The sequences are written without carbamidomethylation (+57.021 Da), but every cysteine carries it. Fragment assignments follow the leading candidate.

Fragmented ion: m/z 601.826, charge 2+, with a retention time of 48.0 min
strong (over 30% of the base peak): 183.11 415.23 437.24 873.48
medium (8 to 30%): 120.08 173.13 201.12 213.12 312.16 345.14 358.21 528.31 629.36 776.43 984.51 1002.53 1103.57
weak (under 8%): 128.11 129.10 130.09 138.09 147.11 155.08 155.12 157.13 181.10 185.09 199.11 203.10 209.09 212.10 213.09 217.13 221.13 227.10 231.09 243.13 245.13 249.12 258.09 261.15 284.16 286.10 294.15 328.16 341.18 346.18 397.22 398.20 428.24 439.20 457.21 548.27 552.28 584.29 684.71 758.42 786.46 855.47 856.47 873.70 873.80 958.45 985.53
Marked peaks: 120.08: imm F | 129.10: y1-H2O | 130.09: y1-NH3 | 147.11: y1 | 155.08: int(GP) | 173.13: a2 | 183.11: b2-H2O | 199.11: int(EP-CO) | 201.12: b2 | 209.09: int(EP-H2O) | 212.10: int(PN) | 217.13: int(PF-CO) | 221.13: int(FT-CO) | 227.10: int(EP) | 245.13: int(PF) | 249.12: int(FT) | 261.15: y2 | 312.16: b3-H2O | 328.16: int(PFT-H2O) | 341.18: y3-NH3 | 346.18: int(PFT) | 358.21: y3 | 397.22: y4-H2O | 398.20: y4-NH3 | 415.23: y4 | 428.24: y8-H2O^2 | 437.24: y8^2 | 528.31: y5 | 552.28: y10^2 | 629.36: y6 | 758.42: y7-H2O | 776.43: y7 | 855.47: y8-H2O | 873.48: y8 | 984.51: y9-H2O | 1002.53: y9 | 1103.57: y10
Peptide: VTEPFTIGPNK
Confidence: 99%
Elemental formula: C55H87N13O17
Bond coverage: 10 of 10
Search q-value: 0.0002
Order not fixed by the main ion series: none

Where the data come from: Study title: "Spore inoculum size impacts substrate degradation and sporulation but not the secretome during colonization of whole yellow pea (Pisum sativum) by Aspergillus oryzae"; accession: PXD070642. The study covers Lathyrus oleraceus and Aspergillus oryzae RIB40. Conditions of this sample: material: aqueous extract of colonized pea; time: 7 days; medium: whole yellow pea (solid-state fermentation). Enzyme: trypsin. The mass spectrometer was Orbitrap Exploris 480.